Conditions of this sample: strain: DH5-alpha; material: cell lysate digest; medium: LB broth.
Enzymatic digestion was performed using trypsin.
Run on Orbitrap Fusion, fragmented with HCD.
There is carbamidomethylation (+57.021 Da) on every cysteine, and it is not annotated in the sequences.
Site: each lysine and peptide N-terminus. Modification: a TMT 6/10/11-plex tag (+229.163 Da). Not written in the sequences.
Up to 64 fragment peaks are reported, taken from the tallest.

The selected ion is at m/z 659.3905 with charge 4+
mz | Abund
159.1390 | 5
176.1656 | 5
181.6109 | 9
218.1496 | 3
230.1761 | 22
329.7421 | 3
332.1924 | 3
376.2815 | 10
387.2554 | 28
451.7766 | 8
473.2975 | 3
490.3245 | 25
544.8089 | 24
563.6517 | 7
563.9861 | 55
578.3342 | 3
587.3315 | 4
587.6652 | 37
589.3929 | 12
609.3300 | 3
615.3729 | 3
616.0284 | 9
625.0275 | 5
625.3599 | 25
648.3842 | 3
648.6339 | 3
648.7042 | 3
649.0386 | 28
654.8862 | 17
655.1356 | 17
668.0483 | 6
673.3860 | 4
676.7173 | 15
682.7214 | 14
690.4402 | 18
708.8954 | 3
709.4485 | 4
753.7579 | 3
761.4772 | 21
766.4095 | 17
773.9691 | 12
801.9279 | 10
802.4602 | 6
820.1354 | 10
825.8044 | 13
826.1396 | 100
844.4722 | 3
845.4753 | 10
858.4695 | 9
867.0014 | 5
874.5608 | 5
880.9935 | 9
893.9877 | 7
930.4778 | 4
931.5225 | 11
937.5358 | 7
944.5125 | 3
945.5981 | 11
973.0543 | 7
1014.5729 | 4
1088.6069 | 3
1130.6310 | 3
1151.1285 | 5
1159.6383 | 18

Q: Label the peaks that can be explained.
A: y1 376.2815, y2 490.3245, y3 589.3929, y4 690.4402, y5 761.4772, y6 874.5608, y7 945.5981, y9 2+ 709.4485, y10 2+ 773.9691, y12 2+ 867.0014, y12 3+ 578.3342, y13 2+ 931.5225, b2 2+ 329.7421, b3 2+ 387.2554, b4 2+ 451.7766, b6 1088.6069, b6 2+ 544.8089, b7 2+ 609.3300, b9 2+ 845.4753, b9 3+ 563.9861, b10 2+ 880.9935, b10 3+ 587.6652, b11 2+ 937.5358, b11 3+ 625.3599, b12 2+ 973.0543, b12 3+ 649.0386, b13 3+ 682.7214, b15 3+ 753.7579, b13-H2O 2+ 1014.5729, precursor-H2O 4+ 654.8862, precursor-NH3 4+ 655.1356, internal KD 473.2975

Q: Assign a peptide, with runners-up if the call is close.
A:
1) AKDEADEKDAIATVNK [0.99]

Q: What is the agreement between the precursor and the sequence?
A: The error is +10.7 ppm, given a calculated m/z of 659.3835.